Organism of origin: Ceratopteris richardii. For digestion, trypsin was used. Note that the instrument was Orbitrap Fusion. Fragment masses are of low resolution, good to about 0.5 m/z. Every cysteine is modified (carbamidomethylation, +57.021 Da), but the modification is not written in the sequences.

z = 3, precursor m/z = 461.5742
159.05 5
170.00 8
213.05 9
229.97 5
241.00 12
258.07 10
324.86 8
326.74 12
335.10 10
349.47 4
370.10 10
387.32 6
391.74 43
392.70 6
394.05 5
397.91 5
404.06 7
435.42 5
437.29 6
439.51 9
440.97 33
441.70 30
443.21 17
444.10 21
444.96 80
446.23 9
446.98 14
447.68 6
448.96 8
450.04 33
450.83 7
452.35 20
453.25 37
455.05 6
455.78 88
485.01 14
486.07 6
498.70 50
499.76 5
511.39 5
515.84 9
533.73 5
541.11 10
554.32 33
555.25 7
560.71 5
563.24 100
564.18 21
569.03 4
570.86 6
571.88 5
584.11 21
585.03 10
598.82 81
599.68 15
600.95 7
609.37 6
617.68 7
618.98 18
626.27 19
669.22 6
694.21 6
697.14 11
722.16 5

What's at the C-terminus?
Lysine, K.

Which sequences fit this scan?
WAEDVLQHASVK (99%)

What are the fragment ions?
258.07,b(2)
335.10,y(6)^2
391.74,y(7)^2
440.97,y(8)^2
455.78,prec-H2O^3
498.70,y(9)^2
541.11,y(5)
563.24,y(10)^2
598.82,y(11)^2
618.98,b(11)^2
669.22,y(6)

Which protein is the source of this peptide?
glutathione transferase (KP509_20G007300, A0A8T2SDD8), residues 195 to 206.

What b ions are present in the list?
b2 and b11.